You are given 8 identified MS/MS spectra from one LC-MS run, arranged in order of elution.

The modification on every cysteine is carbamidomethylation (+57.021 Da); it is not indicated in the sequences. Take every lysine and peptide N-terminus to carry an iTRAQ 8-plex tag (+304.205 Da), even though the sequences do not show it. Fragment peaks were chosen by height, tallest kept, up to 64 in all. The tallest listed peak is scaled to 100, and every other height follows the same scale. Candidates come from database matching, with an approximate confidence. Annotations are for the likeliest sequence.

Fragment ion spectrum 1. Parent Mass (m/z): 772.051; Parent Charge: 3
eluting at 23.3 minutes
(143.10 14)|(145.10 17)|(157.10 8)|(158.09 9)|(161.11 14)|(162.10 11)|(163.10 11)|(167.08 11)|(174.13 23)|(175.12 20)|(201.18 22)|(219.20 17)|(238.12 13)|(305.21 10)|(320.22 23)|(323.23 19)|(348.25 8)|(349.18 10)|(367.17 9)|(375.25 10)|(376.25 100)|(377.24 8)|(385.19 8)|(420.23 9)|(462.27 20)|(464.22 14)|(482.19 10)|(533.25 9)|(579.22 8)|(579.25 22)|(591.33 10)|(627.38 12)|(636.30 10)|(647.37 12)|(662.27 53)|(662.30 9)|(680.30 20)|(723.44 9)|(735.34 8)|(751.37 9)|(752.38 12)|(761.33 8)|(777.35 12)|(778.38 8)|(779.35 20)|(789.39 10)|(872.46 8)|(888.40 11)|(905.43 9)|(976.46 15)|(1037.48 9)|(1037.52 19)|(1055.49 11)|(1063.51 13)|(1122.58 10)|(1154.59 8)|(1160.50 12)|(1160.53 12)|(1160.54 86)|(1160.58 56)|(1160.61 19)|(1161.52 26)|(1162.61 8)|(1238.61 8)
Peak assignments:
175.12	y1 +R
349.18	y3 +SS
462.27	y4 +L
905.43	y8
976.46	y9 +A
1063.51	y10 +S
1160.54	y11 +P
376.25	b1 +A
627.38	b4 +PPG
1154.59	b9
888.40	y8-NH3
1037.52	b8-H2O
348.25	a1
464.22	internal-PPGPD
482.19	internal-PGPDD
Proposed sequence: APPGPDDTVPSAQGEELSSR
Confidence: probable
Bond coverage: 9 of 19
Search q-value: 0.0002

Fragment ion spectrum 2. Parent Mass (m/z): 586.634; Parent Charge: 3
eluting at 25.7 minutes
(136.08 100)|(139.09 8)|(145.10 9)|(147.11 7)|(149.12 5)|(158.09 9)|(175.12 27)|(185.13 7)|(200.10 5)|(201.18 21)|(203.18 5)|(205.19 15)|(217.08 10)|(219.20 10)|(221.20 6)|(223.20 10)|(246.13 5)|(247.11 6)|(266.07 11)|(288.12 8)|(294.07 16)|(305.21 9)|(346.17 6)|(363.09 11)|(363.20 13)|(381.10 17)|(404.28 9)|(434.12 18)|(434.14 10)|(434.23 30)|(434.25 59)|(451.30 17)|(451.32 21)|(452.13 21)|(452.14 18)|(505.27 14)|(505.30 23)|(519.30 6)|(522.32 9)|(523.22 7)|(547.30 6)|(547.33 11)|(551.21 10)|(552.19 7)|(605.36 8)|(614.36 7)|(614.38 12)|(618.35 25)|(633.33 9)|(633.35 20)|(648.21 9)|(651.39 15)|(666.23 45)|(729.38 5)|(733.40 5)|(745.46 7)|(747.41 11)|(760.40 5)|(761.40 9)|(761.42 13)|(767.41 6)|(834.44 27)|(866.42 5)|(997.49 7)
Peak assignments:
175.12	y1 +R
363.20	y3 +ST
434.23	y4 +A
547.33	y5 +L
618.35	y6 +A
747.41	y7 +E
834.44	y8 +S
997.49	y9 +Y
434.25	b1 +E
505.30	b2 +A
633.35	b3 +Q
761.42	b4 +Q
158.09	y1-NH3
346.17	y3-NH3
729.38	y7-H2O
605.36	a3
185.13	internal-AL
200.10	internal-AQ
288.12	internal-SEA
136.08	imm(Y)
Proposed sequence: EAQQYSEALASTR
Confidence: secure
Bond coverage: 11 of 12
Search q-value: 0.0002

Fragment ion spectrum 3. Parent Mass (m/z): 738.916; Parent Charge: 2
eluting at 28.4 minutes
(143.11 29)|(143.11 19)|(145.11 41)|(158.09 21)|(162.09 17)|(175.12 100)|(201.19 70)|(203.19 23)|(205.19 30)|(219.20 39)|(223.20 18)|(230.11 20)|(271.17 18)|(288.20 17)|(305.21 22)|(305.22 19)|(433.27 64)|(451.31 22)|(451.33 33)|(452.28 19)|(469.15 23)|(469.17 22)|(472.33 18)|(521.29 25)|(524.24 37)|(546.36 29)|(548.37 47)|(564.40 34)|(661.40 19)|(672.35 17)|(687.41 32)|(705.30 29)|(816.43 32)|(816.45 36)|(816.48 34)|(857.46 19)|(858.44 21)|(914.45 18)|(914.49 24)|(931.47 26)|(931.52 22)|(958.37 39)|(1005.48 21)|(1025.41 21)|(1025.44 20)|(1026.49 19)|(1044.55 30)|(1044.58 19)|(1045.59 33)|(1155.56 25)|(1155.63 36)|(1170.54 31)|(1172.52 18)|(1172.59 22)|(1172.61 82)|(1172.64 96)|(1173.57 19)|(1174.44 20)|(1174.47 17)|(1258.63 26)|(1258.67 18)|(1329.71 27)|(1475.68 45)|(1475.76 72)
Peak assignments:
175.12	y1 +R
288.20	y2 +L
472.33	y4 +AL
687.41	y6 +TN
816.45	y7 +E
931.47	y8 +D
1044.55	y9 +L
433.27	b1 +Q
546.36	b2 +L
271.17	y2-NH3
914.45	y8-NH3
1172.61	b8-NH3
Proposed sequence: QLDETNALLR
Confidence: secure
Bond coverage: 7 of 9
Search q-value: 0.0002

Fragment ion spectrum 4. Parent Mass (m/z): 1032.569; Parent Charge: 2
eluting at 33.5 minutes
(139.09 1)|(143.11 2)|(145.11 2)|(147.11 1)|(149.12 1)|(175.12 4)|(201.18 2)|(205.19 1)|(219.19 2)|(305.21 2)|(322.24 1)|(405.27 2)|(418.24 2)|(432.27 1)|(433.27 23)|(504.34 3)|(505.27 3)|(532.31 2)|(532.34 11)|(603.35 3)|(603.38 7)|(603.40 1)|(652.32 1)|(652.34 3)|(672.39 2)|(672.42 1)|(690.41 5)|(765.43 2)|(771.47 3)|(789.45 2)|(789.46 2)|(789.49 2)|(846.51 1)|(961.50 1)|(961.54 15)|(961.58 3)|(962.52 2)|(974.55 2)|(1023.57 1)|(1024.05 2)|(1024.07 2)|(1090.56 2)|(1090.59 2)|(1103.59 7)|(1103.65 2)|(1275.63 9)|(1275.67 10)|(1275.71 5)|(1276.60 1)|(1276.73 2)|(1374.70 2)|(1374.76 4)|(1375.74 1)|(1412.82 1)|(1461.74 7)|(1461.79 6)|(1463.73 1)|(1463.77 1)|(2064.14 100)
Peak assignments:
175.12	y1 +R
418.24	y4 +GSV
505.27	y5 +S
652.34	y6 +F
765.43	y7 +L
961.54	y9 +PV
1090.59	y10 +E
1275.67	y12 +GQ
1374.76	y13 +V
1461.79	y14 +S
433.27	b1 +Q
532.34	b2 +V
603.38	b3 +A
690.41	b4 +S
789.46	b5 +V
846.51	b6 +G
974.55	b7 +Q
1103.59	b8 +E
1412.82	b11 +PVL
672.39	b4-H2O
771.47	b5-H2O
405.27	a1
504.34	a2
1023.57	precursor-H2O²⁺
1024.07	precursor-NH3²⁺
2064.14	precursor
Proposed sequence: QVASVGQEPVLFSGSVR
Confidence: secure
Bond coverage: 13 of 16
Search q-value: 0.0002

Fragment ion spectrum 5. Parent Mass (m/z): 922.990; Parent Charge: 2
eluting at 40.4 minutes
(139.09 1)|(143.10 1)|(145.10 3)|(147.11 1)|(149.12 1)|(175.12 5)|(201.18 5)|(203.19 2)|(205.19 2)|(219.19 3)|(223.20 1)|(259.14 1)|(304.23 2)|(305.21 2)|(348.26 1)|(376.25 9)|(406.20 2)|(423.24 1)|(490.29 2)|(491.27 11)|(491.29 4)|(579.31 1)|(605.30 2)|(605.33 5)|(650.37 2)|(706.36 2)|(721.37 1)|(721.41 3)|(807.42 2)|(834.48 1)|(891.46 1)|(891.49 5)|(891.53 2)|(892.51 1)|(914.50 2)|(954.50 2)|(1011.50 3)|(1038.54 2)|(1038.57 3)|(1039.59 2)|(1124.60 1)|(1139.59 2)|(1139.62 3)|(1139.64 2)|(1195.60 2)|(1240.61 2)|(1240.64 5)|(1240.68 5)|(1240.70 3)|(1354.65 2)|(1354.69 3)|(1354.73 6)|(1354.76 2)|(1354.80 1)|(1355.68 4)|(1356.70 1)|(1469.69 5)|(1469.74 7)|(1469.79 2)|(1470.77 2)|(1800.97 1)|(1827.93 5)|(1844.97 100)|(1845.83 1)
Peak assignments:
175.12	y1 +R
579.31	y5
650.37	y6 +A
721.41	y7 +A
834.48	y8 +L
891.49	y9 +G
1038.57	y10 +F
1139.62	y11 +T
1240.68	y12 +T
1354.73	y13 +N
376.25	b1 +A
490.29	b2 +N
259.14	y2-NH3
406.20	y3-NH3
348.26	a1
305.21	intact tag
Proposed sequence: ANNTTFGLAAGVFTR picked at isotope +1
Confidence: probable
Bond coverage: 11 of 14

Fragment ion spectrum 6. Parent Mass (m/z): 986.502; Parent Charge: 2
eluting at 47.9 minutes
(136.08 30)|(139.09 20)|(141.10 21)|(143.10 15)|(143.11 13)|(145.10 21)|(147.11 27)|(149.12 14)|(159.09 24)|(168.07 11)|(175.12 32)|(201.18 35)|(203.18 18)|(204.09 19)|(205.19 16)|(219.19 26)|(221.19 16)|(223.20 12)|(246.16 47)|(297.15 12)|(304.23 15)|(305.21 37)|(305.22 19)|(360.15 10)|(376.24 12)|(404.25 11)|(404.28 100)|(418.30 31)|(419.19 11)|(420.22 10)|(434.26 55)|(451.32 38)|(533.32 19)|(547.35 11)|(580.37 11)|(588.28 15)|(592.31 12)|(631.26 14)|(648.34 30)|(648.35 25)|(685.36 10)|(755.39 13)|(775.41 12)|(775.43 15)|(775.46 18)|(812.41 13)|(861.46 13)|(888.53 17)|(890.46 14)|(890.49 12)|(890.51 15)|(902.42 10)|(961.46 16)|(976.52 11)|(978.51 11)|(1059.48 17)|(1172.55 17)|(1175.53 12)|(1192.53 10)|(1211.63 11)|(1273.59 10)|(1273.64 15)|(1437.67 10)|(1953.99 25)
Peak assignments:
175.12	y1 +R
246.16	y2 +A
434.26	b1 +E
812.41	b4 +TYN
1211.63	b8
978.51	b6-H2O
136.08	imm(Y)
159.09	imm(W)
Proposed sequence: ETYNALTNWLTDAR
Confidence: probable
Bond coverage: 5 of 13
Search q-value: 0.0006

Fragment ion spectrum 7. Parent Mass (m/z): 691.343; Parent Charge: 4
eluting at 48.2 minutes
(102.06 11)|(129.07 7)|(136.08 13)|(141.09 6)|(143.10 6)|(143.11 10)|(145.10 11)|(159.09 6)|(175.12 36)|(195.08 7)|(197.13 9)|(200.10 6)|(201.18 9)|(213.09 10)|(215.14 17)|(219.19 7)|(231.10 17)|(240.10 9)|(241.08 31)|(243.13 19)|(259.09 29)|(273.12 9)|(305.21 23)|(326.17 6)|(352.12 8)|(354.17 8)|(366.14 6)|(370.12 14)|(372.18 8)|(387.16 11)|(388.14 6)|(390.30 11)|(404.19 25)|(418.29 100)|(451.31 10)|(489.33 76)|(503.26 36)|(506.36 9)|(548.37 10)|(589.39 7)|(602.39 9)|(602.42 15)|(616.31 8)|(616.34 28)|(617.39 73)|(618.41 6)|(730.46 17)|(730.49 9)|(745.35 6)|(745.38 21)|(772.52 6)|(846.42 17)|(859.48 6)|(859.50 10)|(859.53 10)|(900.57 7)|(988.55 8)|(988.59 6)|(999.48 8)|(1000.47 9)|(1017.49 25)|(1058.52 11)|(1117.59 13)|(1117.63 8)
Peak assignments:
175.12	y1 +R
404.19	y3 +ND
503.26	y4 +V
616.34	y5 +L
745.38	y6 +E
846.42	y7 +T
1017.49	y9 +GN
418.29	b1 +I
489.33	b2 +A
617.39	b3 +Q
730.46	b4 +L
859.53	b5 +E
988.55	b6 +E
1117.59	b7 +E
273.12	y2-NH3
387.16	y3-NH3
999.48	y9-H2O
1000.47	y9-NH3
390.30	a1
589.39	a3
200.10	internal-AQ
213.09	internal-TE-H2O
215.14	internal-LE-CO
231.10	internal-TE
241.08	internal-EE-H2O
243.13	internal-LE
259.09	internal-EE
354.17	internal-LEE-H2O
372.18	internal-LEE
102.06	imm(E)
305.21	intact tag
Proposed sequence: IAQLEEELEEEQGNTELVNDR
Confidence: secure
Bond coverage: 14 of 20
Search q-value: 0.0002

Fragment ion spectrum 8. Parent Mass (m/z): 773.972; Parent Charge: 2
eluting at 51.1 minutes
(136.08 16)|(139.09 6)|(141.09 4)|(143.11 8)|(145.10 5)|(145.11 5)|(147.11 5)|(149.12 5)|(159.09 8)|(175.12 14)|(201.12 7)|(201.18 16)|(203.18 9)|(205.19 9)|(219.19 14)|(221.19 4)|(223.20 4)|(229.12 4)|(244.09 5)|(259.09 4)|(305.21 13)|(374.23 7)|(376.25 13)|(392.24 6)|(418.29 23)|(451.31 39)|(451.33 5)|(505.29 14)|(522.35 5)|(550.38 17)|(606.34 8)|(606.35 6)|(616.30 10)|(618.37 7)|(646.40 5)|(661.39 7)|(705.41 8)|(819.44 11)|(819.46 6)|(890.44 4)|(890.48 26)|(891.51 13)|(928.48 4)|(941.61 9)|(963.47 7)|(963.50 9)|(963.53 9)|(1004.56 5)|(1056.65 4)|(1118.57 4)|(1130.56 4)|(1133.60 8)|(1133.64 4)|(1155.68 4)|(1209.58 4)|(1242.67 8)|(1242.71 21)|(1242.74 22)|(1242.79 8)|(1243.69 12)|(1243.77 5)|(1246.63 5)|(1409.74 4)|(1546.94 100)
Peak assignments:
175.12	y1 +R
941.61	y9
392.24	b1 +S
606.34	b3 +VD
705.41	b4 +V
1546.94	precursor
305.21	intact tag
Proposed sequence: SVDVLAGLLLSR
Confidence: probable
Bond coverage: 4 of 11
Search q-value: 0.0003

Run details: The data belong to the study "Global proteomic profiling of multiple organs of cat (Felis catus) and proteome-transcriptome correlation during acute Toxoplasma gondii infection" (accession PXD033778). The origin of the sample is Felis catus. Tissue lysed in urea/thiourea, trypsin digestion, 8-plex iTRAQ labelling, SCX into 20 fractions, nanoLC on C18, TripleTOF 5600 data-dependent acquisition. The sample: time: 7 days post-infection. Protease used: trypsin. MS/MS acquired on TripleTOF 5600.